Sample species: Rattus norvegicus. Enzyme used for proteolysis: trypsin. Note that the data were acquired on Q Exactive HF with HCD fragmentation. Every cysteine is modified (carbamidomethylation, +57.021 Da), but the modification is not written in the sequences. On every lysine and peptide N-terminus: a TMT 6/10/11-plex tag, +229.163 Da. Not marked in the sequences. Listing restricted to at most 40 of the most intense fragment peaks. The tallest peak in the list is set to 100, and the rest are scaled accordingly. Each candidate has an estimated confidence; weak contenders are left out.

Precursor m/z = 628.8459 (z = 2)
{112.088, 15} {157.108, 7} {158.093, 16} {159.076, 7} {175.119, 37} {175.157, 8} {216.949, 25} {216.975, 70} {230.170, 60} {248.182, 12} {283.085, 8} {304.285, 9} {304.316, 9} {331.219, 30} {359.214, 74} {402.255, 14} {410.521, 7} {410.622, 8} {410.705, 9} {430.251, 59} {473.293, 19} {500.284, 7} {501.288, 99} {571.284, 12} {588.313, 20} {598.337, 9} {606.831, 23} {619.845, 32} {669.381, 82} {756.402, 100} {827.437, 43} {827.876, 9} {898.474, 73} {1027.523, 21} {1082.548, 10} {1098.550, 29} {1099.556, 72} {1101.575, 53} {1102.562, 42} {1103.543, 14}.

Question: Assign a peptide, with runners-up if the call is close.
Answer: EAAPAPTTGGR [99%]

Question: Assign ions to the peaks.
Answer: 112.088 (imm(R-NH3)); 157.108 (y1-H2O+); 158.093 (y1-NH3+); 159.076 (TG internal); 175.119 (y1+); 230.170 (whole tag); 331.219 (a1+); 359.214 (b1+); 402.255 (a2+); 430.251 (b2+); 473.293 (a3+); 501.288 (b3+); 571.284 (y6-NH3+); 588.313 (y6+); 598.337 (b4+); 619.845 (precursor-H2O++); 669.381 (b5+); 756.402 (y8+); 827.437 (y9+); 898.474 (y10+)

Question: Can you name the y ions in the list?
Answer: y1, y6, y8, y9 and y10.

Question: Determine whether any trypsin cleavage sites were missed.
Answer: No, none.